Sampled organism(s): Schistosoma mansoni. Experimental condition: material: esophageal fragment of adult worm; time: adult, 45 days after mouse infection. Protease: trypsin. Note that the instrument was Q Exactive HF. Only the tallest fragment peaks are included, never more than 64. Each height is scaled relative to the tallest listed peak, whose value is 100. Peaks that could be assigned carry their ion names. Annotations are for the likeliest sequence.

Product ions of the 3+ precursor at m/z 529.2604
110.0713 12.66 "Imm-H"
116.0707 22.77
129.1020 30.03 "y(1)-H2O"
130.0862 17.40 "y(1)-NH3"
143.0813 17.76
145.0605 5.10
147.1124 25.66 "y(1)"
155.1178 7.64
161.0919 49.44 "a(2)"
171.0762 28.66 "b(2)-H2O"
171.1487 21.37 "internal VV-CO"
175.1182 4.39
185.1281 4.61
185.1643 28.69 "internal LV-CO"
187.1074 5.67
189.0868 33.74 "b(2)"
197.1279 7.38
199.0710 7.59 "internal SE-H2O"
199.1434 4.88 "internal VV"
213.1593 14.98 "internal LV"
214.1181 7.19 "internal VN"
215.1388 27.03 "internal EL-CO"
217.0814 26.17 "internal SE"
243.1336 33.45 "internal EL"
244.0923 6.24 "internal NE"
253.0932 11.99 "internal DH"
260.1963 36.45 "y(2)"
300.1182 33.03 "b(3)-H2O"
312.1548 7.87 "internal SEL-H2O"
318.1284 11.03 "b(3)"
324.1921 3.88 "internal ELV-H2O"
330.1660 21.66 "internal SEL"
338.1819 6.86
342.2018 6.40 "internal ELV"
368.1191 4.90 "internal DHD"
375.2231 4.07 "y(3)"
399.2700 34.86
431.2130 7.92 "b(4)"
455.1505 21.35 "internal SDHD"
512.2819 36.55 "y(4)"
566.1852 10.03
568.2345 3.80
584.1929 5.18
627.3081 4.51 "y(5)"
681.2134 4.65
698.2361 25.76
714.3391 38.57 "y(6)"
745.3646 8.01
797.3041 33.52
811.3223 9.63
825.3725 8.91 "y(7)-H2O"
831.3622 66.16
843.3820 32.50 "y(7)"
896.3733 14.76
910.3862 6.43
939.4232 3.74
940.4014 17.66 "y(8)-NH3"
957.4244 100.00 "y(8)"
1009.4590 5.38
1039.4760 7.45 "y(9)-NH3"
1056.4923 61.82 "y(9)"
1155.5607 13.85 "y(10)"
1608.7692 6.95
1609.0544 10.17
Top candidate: TSELVVNESDHDIK
Confidence: 0.99
Chemical formula: C66H108N18O27; Theoretical neutral mass: 1584.7631 Da; Backbone bonds with an ion: 12 of 13; From protein: Rab GTPase domain-containing protein (A0A3Q0KDD7); Residues: 233-246; Order not shown by the fragments: T1-S2